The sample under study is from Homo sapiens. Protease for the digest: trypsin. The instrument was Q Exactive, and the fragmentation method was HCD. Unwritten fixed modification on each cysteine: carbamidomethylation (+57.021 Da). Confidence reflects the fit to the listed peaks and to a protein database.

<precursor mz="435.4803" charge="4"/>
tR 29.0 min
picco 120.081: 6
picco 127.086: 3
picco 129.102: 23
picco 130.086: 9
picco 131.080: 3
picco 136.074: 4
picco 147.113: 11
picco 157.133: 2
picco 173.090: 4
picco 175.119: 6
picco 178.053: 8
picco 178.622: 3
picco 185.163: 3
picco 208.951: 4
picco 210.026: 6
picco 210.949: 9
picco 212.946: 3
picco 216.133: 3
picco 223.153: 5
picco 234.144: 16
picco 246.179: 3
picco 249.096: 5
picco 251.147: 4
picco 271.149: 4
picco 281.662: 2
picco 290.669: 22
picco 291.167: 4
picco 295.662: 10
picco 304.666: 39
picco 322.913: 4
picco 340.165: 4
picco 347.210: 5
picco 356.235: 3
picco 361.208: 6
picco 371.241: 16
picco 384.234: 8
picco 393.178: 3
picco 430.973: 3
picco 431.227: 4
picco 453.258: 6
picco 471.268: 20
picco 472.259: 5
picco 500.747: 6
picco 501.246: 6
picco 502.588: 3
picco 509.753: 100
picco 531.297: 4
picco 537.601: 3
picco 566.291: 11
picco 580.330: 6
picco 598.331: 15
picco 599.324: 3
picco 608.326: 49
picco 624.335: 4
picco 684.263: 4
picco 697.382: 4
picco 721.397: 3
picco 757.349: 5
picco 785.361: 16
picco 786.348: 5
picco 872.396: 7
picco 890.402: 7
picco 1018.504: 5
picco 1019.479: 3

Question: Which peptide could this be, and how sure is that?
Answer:
1) RNISHIPERLCESK (confidence 99%)

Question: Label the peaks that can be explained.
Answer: 147.11 -> y1; 234.14 -> y2; 1018.50 -> y8; 509.75 -> y8++; 340.17 -> y8+++; 566.29 -> y9++; 271.15 -> b2; 384.23 -> b3; 471.27 -> b4; 608.33 -> b5; 304.67 -> b5++; 721.40 -> b6; 361.21 -> b6++; 502.59 -> b12+++; 129.10 -> y1-H2O; 130.09 -> y1-NH3; 216.13 -> y2-H2O; 173.09 -> y3-H2O++; 500.75 -> y8-H2O++; 501.25 -> y8-NH3++; 453.26 -> b4-H2O; 295.66 -> b5-H2O++; 356.24 -> a3; 580.33 -> a5; 430.97 -> parent-H2O++++; 431.23 -> parent-NH3++++; 223.15 -> int HI-CO; 251.15 -> int HI; 785.36 -> int PERLCE